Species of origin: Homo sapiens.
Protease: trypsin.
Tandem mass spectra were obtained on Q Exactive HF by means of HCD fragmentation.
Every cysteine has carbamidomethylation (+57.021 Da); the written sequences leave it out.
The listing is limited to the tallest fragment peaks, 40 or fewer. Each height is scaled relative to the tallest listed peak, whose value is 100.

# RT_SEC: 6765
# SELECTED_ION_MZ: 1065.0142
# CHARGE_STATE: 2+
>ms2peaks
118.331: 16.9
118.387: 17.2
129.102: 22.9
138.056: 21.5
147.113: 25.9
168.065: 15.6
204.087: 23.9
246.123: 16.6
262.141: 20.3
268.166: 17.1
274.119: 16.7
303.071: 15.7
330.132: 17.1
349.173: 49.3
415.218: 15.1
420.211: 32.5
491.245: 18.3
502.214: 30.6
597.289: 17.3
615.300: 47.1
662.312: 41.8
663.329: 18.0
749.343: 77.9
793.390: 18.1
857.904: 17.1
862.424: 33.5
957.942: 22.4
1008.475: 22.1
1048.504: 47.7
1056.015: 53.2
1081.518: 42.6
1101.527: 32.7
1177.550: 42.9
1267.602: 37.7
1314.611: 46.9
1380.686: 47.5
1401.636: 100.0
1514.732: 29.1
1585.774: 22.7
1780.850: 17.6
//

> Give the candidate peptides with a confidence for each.
ITAEEAISHEWISGNAASDK
Reliability: 99%

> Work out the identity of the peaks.
y1-H2O: 129.10
y1: 147.11
y2: 262.14
b3-H2O: 268.17
int. AEE: 330.13
y3: 349.17
b4: 415.22
y4: 420.21
y5: 491.25
b6-H2O: 597.29
b6: 615.30
y7: 662.31
y8: 749.34
y15(2+): 793.39
y16(2+): 857.90
y9: 862.42
y18(2+): 957.94
y19(2+): 1008.48
y10: 1048.50
prec-H2O(2+): 1056.02
b10: 1081.52
y11: 1177.55
b11: 1267.60
y12: 1314.61
b12: 1380.69
y13: 1401.64
y14: 1514.73
y15: 1585.77
b17: 1780.85

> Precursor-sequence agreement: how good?
The theoretical value, m/z 1065.0109, yields a relative error of +3.1 ppm.

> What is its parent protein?
CaM kinase-like vesicle-associated protein (CAMKV, Q8NCB2), residues 275 to 294.

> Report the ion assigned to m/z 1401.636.
The m/z 1401.636 peak is y13, meaning the last 13 residues (SHEWISGNAASDK), charge 1+.